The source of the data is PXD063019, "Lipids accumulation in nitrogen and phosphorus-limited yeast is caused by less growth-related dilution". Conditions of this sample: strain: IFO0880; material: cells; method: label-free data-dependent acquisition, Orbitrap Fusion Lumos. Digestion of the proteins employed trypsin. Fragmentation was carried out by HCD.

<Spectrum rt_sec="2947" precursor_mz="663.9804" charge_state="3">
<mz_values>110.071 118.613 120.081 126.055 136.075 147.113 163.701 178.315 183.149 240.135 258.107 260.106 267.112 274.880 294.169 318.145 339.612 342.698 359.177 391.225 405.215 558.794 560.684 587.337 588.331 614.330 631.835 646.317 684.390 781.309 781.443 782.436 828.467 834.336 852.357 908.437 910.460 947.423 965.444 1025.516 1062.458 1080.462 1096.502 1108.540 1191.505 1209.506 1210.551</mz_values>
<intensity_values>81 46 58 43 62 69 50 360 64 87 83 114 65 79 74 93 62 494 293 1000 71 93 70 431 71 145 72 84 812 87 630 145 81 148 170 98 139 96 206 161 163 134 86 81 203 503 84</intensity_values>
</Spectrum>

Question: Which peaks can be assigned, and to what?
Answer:
ion	m/z
y5	587.337
y5++	294.169
y6 +P	684.390
y6++	342.698
y7 +P	781.443
y7++	391.225
y9 +DE	1025.516
b2 +EQ	258.107
b6	781.309
b7 +A	852.357
b8 +L	965.444
b9 +D	1080.462
b10 +E	1209.506
b7-H2O	834.336
b8-H2O	947.423
b9-H2O	1062.458
b10-H2O	1191.505
int. EH	267.112
immonium H	110.071

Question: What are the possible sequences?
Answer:
1) EQQEHEALDEPPPAMLR [near certain]

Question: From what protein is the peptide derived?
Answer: BY PROTMAP: gi|342319617|gb|EGU11564.1| putative Cyclin binding protein [Rhodotorula glutinis ATCC 204091] (FGENESH: predicted gene_6.109, A0A0K3CJJ1, Rhodotorula toruloides), residues 736 to 752; it is shared, with other genes numbering 3.

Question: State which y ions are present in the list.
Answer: y5, y6, y7 and y9.